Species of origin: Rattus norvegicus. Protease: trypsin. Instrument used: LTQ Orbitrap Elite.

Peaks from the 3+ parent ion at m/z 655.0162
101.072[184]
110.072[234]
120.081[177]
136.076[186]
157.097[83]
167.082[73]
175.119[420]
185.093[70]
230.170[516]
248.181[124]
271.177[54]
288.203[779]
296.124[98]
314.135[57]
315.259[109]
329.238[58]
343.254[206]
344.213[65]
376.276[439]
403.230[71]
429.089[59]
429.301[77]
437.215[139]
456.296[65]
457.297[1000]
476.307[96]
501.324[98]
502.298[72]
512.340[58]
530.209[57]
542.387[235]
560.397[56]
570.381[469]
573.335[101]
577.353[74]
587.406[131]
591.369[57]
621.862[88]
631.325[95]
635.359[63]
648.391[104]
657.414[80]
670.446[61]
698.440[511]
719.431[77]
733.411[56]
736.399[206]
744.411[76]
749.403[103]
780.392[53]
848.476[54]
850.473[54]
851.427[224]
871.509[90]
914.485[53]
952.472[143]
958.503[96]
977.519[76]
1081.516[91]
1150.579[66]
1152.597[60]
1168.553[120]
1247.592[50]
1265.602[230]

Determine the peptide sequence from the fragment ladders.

The neutral mass of the precursor (m/z 655.0162, 3+) is 1962.027 Da.

y series | from C-terminus | start H2O + H+ (19.018):
y1 175.119: +156.101 = R
y2 288.203: +113.084 = L/I
y3 403.230: +115.027 = D
y4 502.298: +99.068 = V
y5 573.335: +71.037 = A
y6 736.399: +163.064 = Y
y7 851.427: +115.028 = D
y8 952.472: +101.045 = T
y9 1081.516: +129.044 = E
y10 1168.553: +87.037 = S
y11 1265.602: +97.049 = P
Final y -> MH+: 697.43 = a gap that this step does not resolve

b series, reading in from the N-terminus, initial value a proton (1.007):
b1 343.254: +342.247 = L/I with the terminal +229.16
b2 457.297: +114.043 = N
b3 570.381: +113.084 = L/I
b4 698.440: +128.059 = Q

We match the spectrum to [+229.1629]-LNIQPSETDYAVDIR, calculated mass 1962.026 Da. The masses do not tell L from I, so that choice is not read from the ladders.

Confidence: confident, 99%
What each peak is:
imm Q: 101.07
imm Y: 136.08
PS-CO internal: 157.10
PS-H2O internal: 167.08
y(1): 175.12
PS internal: 185.09
intact tag: 230.17
y(2)-NH3: 271.18
y(2): 288.20
PSE-H2O internal: 296.12
PSE internal: 314.14
a(1): 315.26
b(1): 343.25
y(3): 403.23
a(2): 429.30
b(2): 457.30
y(4): 502.30
PSETD internal: 530.21
a(3): 542.39
b(3): 570.38
y(5): 573.34
a(4): 670.45
b(4): 698.44
y(6): 736.40
y(7): 851.43
y(8): 952.47
y(9): 1081.52
y(10): 1168.55
y(11)-H2O: 1247.59
y(11): 1265.60